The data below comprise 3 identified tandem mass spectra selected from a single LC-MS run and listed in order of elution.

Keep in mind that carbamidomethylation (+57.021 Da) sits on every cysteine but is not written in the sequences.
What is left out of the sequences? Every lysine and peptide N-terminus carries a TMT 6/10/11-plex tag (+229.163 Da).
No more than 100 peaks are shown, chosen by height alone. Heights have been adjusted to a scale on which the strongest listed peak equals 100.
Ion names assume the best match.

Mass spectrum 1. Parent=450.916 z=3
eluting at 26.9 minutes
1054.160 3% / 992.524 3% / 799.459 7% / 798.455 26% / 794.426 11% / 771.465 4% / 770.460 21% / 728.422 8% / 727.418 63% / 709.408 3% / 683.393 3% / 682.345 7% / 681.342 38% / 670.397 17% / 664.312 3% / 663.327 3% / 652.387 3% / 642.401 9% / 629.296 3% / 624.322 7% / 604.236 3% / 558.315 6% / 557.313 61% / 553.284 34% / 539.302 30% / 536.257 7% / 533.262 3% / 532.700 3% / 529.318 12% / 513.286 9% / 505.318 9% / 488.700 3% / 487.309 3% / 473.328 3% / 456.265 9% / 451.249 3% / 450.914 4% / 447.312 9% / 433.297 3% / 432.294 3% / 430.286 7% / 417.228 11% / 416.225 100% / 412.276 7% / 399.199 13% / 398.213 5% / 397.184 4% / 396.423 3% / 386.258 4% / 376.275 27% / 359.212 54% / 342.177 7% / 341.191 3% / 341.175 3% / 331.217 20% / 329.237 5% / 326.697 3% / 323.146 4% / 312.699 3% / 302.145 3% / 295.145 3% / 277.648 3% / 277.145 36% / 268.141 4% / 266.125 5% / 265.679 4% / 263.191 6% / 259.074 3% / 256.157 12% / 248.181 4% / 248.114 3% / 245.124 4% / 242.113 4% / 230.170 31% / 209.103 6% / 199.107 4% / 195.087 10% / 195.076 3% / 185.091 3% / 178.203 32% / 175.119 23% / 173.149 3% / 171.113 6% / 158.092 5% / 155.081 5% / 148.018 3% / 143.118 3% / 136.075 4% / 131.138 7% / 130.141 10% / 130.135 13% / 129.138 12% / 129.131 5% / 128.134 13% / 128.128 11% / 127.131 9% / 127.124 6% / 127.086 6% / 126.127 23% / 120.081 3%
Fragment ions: 126.127 -> tag reporter; 127.086 -> int(GP-28); 127.124 -> tag reporter; 127.131 -> tag reporter; 128.128 -> tag reporter; 128.134 -> tag reporter; 129.131 -> tag reporter; 129.138 -> tag reporter; 130.135 -> tag reporter; 130.141 -> tag reporter; 131.138 -> tag reporter; 143.118 -> int(LG-28); 155.081 -> int(GP); 158.092 -> y_1-17; 171.113 -> int(LG); 175.119 -> y_1; 185.091 -> int(PS); 195.087 -> int(HG); 199.107 -> int(PT); 209.103 -> int(AH); 230.170 -> intact tag; 242.113 -> int(GPS); 245.124 -> y_2-17; 266.125 -> int(GAH); 268.141 -> y_5-18^2; 277.145 -> y_5^2; 277.648 -> y_5^2 isotope; 323.146 -> int(GAHG); 331.217 -> a_1; 341.175 -> y_7^2; 341.191 -> y_3-18; 342.177 -> y_3-17; 359.212 -> b_1; 398.213 -> y_4-18; 399.199 -> y_4-17; 416.225 -> y_4; 417.228 -> y_4 isotope; 450.914 -> prec^3; 451.249 -> prec^3 isotope; 456.265 -> b_2; 529.318 -> a_3; 536.257 -> y_5-17; 539.302 -> b_3-18; 553.284 -> y_5; 557.313 -> b_3; 558.315 -> b_3 isotope; 624.322 -> y_6; 642.401 -> a_4; 652.387 -> b_4-18; 663.327 -> y_7-18; 664.312 -> y_7-17; 670.397 -> b_4; 681.342 -> y_7; 682.345 -> y_7 isotope; 709.408 -> b_5-18; 727.418 -> b_5; 728.422 -> b_5 isotope; 770.460 -> a_6; 771.465 -> a_6 isotope; 794.426 -> y_8; 798.455 -> b_6; 799.459 -> b_6 isotope
Interpretation: EPTLGAHGPSR (99%)
PTMs: only the fixed ones; Cleavages seen: 8 of 10; Neutral mass: 1349.726 Da

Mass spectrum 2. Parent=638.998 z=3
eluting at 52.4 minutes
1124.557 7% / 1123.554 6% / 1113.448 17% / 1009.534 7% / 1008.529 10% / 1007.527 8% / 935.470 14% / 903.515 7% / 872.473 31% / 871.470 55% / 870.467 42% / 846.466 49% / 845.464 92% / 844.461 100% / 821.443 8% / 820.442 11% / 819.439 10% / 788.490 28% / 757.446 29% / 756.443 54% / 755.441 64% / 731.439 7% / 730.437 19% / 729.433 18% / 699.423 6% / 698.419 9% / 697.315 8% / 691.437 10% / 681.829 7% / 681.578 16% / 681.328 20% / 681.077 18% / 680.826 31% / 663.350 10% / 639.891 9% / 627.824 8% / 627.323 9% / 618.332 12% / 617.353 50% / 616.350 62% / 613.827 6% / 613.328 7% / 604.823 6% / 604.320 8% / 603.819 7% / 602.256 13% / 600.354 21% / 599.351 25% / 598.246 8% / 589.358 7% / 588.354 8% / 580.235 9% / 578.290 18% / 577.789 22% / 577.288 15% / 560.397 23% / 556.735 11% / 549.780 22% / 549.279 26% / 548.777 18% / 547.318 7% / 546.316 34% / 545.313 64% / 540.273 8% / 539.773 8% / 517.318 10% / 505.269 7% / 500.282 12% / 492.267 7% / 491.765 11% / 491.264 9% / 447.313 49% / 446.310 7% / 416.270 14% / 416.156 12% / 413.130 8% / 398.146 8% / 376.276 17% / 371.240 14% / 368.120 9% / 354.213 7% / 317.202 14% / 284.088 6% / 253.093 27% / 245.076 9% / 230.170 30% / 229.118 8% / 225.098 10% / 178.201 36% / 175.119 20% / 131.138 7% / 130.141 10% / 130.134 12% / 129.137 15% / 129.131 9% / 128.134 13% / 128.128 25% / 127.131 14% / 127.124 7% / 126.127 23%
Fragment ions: 126.127 -> tag reporter; 127.124 -> tag reporter; 127.131 -> tag reporter; 128.128 -> tag reporter; 128.134 -> tag reporter; 129.131 -> tag reporter; 129.137 -> tag reporter; 130.134 -> tag reporter; 130.141 -> tag reporter; 131.138 -> tag reporter; 175.119 -> y_1; 230.170 -> intact tag; 317.202 -> b_1; 368.120 -> int(DHD); 371.240 -> y_3-64; 416.270 -> b_2; 491.264 -> b_7^2; 491.765 -> b_7^2 isotope; 492.267 -> b_7^2 2nd isotope; 500.282 -> y_4-64; 517.318 -> a_3; 539.773 -> b_8-18^2; 540.273 -> b_8-18^2 isotope; 545.313 -> b_3; 546.316 -> b_3 isotope; 547.318 -> b_3 2nd isotope; 548.777 -> b_8^2; 577.288 -> b_9^2; 588.354 -> a_4; 599.351 -> y_5-64; 616.350 -> b_4; 617.353 -> b_4 isotope; 663.350 -> y_5; 698.419 -> y_6-64; 699.423 -> y_6-64 isotope; 729.433 -> b_5; 755.441 -> y_7-64; 756.443 -> y_7-64 isotope; 757.446 -> y_7-64 2nd isotope; 819.439 -> y_7; 844.461 -> b_6; 845.464 -> b_6 isotope; 846.466 -> b_6 2nd isotope; 870.467 -> y_8-64; 1007.527 -> y_9-64; 1008.529 -> y_9-64 isotope; 1009.534 -> y_9-64 2nd isotope
Interpretation: SVEALDHDGVVEM(+15.99)IR (99%)
PTMs: oxidation on M13; Cleavages seen: 11 of 14; Protein: Na(+)/H(+) exchange regulatory cofactor NHE-RF3 (Pdzk1, Q9JIL4); Neutral mass: 1913.972 Da

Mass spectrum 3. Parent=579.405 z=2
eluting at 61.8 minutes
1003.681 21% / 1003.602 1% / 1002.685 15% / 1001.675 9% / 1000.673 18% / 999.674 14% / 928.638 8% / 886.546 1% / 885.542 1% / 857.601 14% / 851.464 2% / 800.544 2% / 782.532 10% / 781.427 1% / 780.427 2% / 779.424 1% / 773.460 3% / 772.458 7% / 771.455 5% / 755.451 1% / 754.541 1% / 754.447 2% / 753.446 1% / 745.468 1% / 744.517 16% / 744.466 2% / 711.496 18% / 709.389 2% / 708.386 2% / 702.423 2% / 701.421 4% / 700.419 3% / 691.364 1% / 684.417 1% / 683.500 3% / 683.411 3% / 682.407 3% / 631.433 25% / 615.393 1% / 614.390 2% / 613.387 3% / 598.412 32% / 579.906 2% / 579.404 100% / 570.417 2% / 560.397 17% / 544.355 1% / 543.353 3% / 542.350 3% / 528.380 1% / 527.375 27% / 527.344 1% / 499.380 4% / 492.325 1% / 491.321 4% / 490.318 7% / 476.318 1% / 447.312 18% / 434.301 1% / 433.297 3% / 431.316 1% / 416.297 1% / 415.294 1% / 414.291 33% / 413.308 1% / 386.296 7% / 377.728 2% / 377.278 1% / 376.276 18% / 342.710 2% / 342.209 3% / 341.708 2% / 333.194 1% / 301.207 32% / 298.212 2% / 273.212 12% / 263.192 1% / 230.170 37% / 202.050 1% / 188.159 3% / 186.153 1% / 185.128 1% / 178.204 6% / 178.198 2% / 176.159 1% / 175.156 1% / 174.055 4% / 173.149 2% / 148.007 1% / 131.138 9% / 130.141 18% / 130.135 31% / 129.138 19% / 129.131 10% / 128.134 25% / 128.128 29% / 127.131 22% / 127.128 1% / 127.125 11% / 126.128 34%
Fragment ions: 126.128 -> tag reporter; 127.125 -> tag reporter; 127.128 -> tag reporter; 127.131 -> tag reporter; 128.128 -> tag reporter; 128.134 -> tag reporter; 129.131 -> tag reporter; 129.138 -> tag reporter; 130.135 -> tag reporter; 130.141 -> tag reporter; 131.138 -> tag reporter; 185.128 -> int(LA); 230.170 -> intact tag; 273.212 -> a_1; 298.212 -> int(LLA); 301.207 -> b_1; 376.276 -> y_1; 377.278 -> y_1 isotope; 386.296 -> a_2; 414.291 -> b_2; 415.294 -> b_2 isotope; 447.312 -> y_2; 499.380 -> a_3; 527.375 -> b_3; 528.380 -> b_3 isotope; 560.397 -> y_3; 570.417 -> a_4; 579.404 -> prec^2; 579.906 -> prec^2 isotope; 598.412 -> b_4; 631.433 -> y_4; 683.500 -> a_5; 711.496 -> b_5; 744.517 -> y_5; 754.541 -> a_6; 782.532 -> b_6; 857.601 -> y_6
Interpretation: ALLALAK (99%)
PTMs: only the fixed ones; Cleavages seen: 6 of 6; Neutral mass: 1156.795 Da

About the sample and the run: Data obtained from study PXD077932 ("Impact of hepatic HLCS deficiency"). Taxonomy: Mus musculus. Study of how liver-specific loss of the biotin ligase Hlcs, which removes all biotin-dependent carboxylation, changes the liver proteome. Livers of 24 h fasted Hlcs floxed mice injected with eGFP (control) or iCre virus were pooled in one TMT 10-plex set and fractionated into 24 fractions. Sample conditions: run type: fraction series; material: liver; genotype: Hlcs floxed; time: 24 h fasted; tmt mix: eGFP-injected control and iCre-injected Hlcs liver knockout; fraction: 24. Digestion was done with trypsin. For these measurements the instrument was Orbitrap Fusion Lumos and fragmentation was done by HCD.